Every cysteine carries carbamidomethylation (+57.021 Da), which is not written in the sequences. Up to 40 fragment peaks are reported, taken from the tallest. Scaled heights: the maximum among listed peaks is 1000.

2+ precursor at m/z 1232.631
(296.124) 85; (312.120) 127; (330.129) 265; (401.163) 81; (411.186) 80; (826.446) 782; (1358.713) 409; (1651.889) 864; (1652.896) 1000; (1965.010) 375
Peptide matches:
* EEAVAPSEPPVPSAEETLLTEIR, 0.60
Annotated peaks:
(296.124) 85 unassigned; (312.120) 127 b3-H2O; (330.129) 265 b3; (401.163) 81 unassigned; (411.186) 80 b4-H2O; (826.446) 782 y15++; (1358.713) 409 y12; (1651.889) 864 y15; (1652.896) 1000 y15 iso1; (1965.010) 375 y18

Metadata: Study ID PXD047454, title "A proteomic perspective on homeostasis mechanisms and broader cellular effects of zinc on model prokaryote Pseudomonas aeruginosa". In terms of species, the sample is from Pseudomonas aeruginosa PAO1. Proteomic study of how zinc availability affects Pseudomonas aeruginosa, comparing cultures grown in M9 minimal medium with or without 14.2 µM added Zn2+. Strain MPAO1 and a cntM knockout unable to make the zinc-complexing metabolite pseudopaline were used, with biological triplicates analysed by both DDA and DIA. Conditions of this sample: material: cells; medium: M9 minimal medium; time: 16 h (mid-log phase). The protein sample was treated with trypsin for digestion. Instrument = Q Exactive.